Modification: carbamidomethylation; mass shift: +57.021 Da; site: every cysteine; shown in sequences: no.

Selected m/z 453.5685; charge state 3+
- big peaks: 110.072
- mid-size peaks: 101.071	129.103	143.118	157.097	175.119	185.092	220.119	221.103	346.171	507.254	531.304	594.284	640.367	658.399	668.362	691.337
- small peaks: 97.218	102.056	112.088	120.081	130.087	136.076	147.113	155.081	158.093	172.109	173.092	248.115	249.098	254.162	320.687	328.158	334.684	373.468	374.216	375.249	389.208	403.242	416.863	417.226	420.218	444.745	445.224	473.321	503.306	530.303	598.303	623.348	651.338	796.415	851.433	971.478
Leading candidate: RFVQHPSSSSAR - high, 99%
Mods: none | Backbone bonds with an ion: 7 of 11 | Protein: Non-ribosomal peptide synthetase/polyketide synthase (MXAN_3779, Q1D5W2) | Observed mass: 1357.684 Da | Residues whose order the peaks leave open: R1-V3, S9-A11
Peaks accounted for: 175.119 [y1], 420.218 [y4], 507.254 [y5], 594.284 [y6], 691.337 [y7], 346.171 [y7(2+)], 403.242 [b3], 531.304 [b4], 668.362 [b5], 334.684 [b5(2+)], 158.093 [y1-NH3], 651.338 [b5-NH3], 375.249 [a3], 503.306 [a4], 640.367 [a5], 157.097 [internal-PS-CO], 185.092 [internal-PS], 101.071 [Q immonium], 110.072 [H immonium], 112.088 [R-NH3 immonium], 120.081 [F immonium]

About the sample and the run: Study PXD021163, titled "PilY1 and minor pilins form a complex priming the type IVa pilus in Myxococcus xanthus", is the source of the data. Organism: Myxococcus xanthus DK 1622. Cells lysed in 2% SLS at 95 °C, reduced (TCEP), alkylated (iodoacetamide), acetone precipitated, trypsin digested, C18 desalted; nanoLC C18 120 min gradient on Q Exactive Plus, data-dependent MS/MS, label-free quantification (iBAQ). Sample conditions: strain: DK1622 derivative. Peptides were generated by digestion with trypsin.